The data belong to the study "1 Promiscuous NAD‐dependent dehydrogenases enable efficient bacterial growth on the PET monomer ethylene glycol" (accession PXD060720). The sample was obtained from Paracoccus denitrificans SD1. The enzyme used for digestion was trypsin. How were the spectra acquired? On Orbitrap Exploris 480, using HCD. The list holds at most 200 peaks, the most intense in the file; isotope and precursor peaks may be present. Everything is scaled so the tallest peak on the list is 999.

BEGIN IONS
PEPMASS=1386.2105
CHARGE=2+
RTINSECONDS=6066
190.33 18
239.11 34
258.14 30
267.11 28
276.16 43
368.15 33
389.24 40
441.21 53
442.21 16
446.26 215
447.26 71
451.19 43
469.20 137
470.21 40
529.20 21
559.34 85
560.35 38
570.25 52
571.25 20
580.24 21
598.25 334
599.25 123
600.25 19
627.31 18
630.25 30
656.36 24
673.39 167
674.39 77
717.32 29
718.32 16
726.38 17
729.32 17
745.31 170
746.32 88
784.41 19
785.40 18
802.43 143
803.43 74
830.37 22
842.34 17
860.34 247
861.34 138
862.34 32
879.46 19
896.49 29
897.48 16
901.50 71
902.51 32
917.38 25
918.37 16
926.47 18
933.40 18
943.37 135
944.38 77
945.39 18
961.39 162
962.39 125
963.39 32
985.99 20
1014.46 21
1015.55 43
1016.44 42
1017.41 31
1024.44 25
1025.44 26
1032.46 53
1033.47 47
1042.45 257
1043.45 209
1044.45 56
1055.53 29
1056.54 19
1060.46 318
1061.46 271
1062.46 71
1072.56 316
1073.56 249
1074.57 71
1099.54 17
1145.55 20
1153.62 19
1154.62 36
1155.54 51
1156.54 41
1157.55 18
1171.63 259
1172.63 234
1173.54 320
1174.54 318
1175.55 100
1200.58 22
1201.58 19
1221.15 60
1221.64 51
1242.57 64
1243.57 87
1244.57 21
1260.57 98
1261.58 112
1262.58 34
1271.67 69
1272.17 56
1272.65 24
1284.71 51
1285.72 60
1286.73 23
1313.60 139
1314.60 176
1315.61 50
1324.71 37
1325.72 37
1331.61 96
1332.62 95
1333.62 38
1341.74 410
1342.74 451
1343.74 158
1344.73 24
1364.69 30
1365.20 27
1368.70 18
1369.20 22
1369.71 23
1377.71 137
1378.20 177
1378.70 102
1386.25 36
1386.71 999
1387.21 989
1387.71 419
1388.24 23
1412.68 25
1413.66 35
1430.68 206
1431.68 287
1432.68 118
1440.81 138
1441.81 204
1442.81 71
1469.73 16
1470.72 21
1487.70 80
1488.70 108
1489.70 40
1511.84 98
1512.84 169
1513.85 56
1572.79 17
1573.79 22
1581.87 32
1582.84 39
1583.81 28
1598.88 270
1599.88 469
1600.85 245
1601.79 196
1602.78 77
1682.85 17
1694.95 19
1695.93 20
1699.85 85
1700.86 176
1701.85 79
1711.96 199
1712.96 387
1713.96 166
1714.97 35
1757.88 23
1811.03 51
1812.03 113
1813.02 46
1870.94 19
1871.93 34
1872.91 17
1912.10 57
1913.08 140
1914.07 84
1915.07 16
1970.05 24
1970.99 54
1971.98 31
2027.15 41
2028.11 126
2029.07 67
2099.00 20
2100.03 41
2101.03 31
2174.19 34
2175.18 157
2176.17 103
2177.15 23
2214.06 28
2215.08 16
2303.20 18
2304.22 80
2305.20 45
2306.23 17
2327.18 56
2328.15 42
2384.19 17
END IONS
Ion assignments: y2 +EK 276.16, y3 +L 389.24, y4 +G 446.26, y5 +L 559.34, y6 +N 673.39, y7 +E 802.43, y8 +V 901.50, y10 +GN 1072.56, y11 +V 1171.63, y12 +I 1284.71, y13 +G 1341.74, y14 +V 1440.81, y15 +A 1511.84, y16 +S 1598.88, y17 +I 1711.96, y18 +V 1811.03, y21 +FDT 2174.19, y22 +E 2303.20, b4 469.20, b5 +E 598.25, b6 +F 745.31, b7 +D 860.34, b8 +T 961.39, b9 +V 1060.46, b10 +I 1173.54, b11 +S 1260.57, b12 +A 1331.61, b13 +V 1430.68, b14 +G 1487.70, b16 +IV 1699.85, y2-H2O 258.14, y6-NH3 656.36, y7-H2O 784.41, y7-NH3 785.40, y10-NH3 1055.53, y11-H2O 1153.62, y13-NH3 1324.71, b4-H2O 451.19, b5-H2O 580.24, b7-H2O 842.34, b8-H2O 943.37, b9-H2O 1042.45, b11-H2O 1242.57, b12-H2O 1313.60, b13-H2O 1412.68, a4 441.21, a5 570.25, a6 717.32, a8 933.40, a9 1032.46, a10 1145.55, prec-NH3²⁺ 1377.71, internal TH 239.11, internal HE 267.11, internal ETH 368.15, internal HEFD 529.20, a4 iso1 442.21, y4 iso1 447.26, b4 iso1 470.21, y5 iso1 560.35, a5 iso1 571.25, b5 iso1 599.25, b5 iso2 600.25, y6 iso1 674.39, a6 iso1 718.32, b6 iso1 746.32, y7 iso1 803.43, b7 iso1 861.34, y8 iso1 902.51, b8-H2O iso1 944.38, b8 iso1 962.39, b8 iso2 963.39, a9 iso1 1033.47, b9-H2O iso1 1043.45, b9-H2O iso2 1044.45, y10-NH3 iso1 1056.54, b9 iso1 1061.46, b9 iso2 1062.46, y10 iso1 1073.56, y10 iso2 1074.57, y11 iso1 1172.63, b10 iso1 1174.54, b10 iso2 1175.55, b11-H2O iso1 1243.57, b11-H2O iso2 1244.57, b11 iso1 1261.58, b11 iso2 1262.58, y12 iso1 1285.72, y12 iso2 1286.73, b12-H2O iso1 1314.60, b12-H2O iso2 1315.61, y13-NH3 iso1 1325.72, b12 iso1 1332.62, b12 iso2 1333.62, y13 iso1 1342.74, y13 iso2 1343.74, prec-NH3²⁺ iso1 1378.20, prec-NH3²⁺ iso2 1378.70, b13 iso1 1431.68, b13 iso2 1432.68, y14 iso1 1441.81, y14 iso2 1442.81, b14 iso1 1488.70, b14 iso2 1489.70, y15 iso1 1512.84, y15 iso2 1513.85, y16 iso1 1599.88, y17 iso1 1712.96, y17 iso2 1713.96, y17 iso3 1714.97
Putative peptide: TETHEFDTVISAVGIVGNVENLGLEK (very high, 99%)
Share of listed intensity explained: 67%
Bonds covered: 20 of 25
From protein: Dihydrolipoyl dehydrogenase (Pden_0611, A1AZM9)
Organism: Paracoccus denitrificans
Neutral mass: 2770.406 Da
Residues the ladder does not order: T1-H4, G17-N18, E25-K26